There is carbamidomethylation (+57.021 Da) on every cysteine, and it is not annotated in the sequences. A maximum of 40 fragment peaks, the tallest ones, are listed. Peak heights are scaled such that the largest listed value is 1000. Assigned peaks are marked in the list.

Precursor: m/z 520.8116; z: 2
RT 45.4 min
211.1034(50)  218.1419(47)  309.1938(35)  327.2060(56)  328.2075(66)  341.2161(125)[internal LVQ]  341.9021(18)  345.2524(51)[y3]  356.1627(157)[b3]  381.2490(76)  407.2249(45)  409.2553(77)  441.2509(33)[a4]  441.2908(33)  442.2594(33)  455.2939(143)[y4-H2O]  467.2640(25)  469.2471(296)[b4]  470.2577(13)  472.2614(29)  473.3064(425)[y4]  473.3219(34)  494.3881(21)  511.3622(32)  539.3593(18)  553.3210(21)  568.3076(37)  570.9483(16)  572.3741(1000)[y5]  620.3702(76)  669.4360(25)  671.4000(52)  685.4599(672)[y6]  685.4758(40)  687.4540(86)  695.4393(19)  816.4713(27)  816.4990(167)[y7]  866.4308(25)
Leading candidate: [-17.0265]-QIMLVQVVK
Match confidence: 99%
Calculated monoisotopic mass: 1039.6100 Da; Precursor error: -1.3 ppm; Share of listed intensity explained: 73%; Organism: Caulobacter vibrioides; Measured neutral mass: 1039.609 Da

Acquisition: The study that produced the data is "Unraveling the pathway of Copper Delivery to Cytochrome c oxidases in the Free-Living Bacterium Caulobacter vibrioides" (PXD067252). The material is from Caulobacter vibrioides NA1000. Sample details: strain: NA1000; material: whole cells. Protease used: trypsin. MS used: timsTOF Pro.